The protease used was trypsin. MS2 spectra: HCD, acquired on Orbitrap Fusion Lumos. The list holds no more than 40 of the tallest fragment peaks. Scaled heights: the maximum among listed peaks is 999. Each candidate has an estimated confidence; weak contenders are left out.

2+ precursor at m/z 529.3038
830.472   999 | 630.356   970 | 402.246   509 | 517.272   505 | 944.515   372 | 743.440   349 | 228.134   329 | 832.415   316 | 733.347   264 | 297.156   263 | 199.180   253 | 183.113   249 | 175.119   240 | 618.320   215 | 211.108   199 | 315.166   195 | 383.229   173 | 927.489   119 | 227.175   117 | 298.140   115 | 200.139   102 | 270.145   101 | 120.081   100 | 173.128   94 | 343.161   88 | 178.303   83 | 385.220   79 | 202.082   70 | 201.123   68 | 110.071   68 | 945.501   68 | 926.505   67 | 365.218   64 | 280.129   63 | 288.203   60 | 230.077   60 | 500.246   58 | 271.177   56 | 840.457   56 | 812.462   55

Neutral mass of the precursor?
The neutral mass is 1056.593 Da, from (m/z − 1.00728) × 2.

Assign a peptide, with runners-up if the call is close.
* LNSLIDNIR, 99%

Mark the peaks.
830.472 = y7; 630.356 = y5; 402.246 = y3; 517.272 = y4; 944.515 = y8; 743.440 = y6; 228.134 = b2; 297.156 = b3-H2O; 199.180 = internal-LI-CO; 183.113 = internal-SL-H2O; 175.119 = y1; 211.108 = b2-NH3; 315.166 = b3; 927.489 = y8-NH3; 227.175 = internal-LI; 298.140 = b3-NH3; 200.139 = a2; 173.128 = internal-SL-CO; 343.161 = internal-IDN; 385.220 = y3-NH3; 202.082 = internal-NS; 201.123 = internal-SL; 926.505 = y8-H2O; 288.203 = y2; 230.077 = internal-DN; 500.246 = y4-NH3; 271.177 = y2-NH3; 812.462 = y7-H2O